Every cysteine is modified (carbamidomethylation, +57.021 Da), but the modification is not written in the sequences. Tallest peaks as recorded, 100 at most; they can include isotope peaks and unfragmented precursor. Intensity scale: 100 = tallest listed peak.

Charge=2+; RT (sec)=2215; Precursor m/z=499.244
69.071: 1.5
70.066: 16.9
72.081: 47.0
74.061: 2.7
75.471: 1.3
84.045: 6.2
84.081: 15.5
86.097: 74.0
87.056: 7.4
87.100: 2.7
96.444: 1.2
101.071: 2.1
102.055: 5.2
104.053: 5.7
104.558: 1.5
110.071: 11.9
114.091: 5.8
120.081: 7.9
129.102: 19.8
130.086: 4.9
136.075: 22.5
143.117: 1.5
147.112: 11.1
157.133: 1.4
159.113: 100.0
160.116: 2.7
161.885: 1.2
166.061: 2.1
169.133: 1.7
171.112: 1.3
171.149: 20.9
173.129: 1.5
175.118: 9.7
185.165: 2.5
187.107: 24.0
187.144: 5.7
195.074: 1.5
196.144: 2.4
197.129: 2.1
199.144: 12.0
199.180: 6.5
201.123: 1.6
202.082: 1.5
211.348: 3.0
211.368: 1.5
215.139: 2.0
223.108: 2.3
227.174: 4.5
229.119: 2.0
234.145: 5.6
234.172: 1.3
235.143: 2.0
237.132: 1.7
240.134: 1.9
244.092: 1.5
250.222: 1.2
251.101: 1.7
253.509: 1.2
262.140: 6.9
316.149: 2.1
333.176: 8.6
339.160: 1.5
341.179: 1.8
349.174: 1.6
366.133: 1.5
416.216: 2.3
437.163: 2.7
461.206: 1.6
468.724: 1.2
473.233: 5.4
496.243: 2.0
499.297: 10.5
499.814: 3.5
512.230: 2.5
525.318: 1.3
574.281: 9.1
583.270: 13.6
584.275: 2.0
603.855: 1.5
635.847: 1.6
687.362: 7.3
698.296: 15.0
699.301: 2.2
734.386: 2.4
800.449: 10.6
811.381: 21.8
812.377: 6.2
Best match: SVLDSYADK, 99%
PTMs: none
Chemical formula: C43H68N10O17
Theoretical neutral mass: 996.4764 Da
Share of listed intensity explained: 62%
Order taken from the database: S1-V2
Ions assigned: 147.112 y1, 262.140 y2, 333.176 y3, 496.243 y4, 583.270 y5, 698.296 y6, 811.381 y7, 187.107 b2, 129.102 y1-H2O, 130.086 y1-NH3, 316.149 y3-NH3, 159.113 a2, 201.123 int LD-CO, 223.108 int SY-CO, 229.119 int LD, 251.101 int SY, 437.163 int DSYA, 72.081 V immonium, 84.081 K-NH3 immonium, 86.097 L/I immonium, 136.075 Y immonium, 87.100 L/I immonium isotope, 160.116 a2 isotope, 584.275 y5 isotope, 699.301 y6 isotope

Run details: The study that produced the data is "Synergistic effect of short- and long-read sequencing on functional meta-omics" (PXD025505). The study compares short-read, long-read and hybrid metagenomic assemblies for gene and protein prediction. For one human fecal sample from a healthy volunteer, metatranscriptomic and metaproteomic data were used to check the metagenome-based protein predictions. The single metaproteomic run is searched against the predicted protein databases. Experimental condition: organism: human gut metagenome; material: feces; clinical group: healthy; extract: protein fraction from sequential DNA/RNA/protein extraction, in-gel tryptic digest. Digestion protease: trypsin. Measurements were performed with Q Exactive HF as the instrument.